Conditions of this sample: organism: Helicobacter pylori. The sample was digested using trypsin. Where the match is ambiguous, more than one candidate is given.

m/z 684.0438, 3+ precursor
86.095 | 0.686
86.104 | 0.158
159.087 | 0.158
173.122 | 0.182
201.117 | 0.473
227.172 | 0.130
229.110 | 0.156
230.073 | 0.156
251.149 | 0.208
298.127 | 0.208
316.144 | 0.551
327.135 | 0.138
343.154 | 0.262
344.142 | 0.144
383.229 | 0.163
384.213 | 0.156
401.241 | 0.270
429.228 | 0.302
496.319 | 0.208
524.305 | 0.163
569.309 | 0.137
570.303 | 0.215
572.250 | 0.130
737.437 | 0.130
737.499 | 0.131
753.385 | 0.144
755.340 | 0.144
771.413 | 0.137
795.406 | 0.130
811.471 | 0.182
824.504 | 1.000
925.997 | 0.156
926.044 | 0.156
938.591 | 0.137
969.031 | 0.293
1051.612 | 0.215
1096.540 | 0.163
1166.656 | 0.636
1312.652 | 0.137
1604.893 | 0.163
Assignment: ISDILNDIN(+0.98)NISLQLHVK
Probability correct: 0.85
Other candidates: ISDILN(+0.98)DINNISLQLHVK (prob. 0.10)
Modifications: deamidation on N9; Elemental formula: C90H152N24O30; Share of listed intensity explained: 76%; Cleavages seen: 11 of 17; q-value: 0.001; Organism: Helicobacter pylori; Precursor neutral mass: 2049.110 Da
Matched peaks, assuming the first: imm L/I (86.095), a_2 (173.122), b_2 (201.117), IL internal (227.172), ND internal (230.073), LH internal (251.149), b_3-H2O (298.127), b_3 (316.144), LND internal (343.154), DIN(+0.98) internal (344.142), y_3 (383.229), a_4 (401.241), b_4 (429.228), y_4 (496.319), b_5-H2O (524.305), y_6 (737.437), b_7-H2O (753.385), b_7 (771.413), y_14++ (811.471), y_7 (824.504), y_17++ (969.031), y_9 (1051.612), b_10-NH3 (1096.540), y_10 (1166.656), y_14-NH3 (1604.893)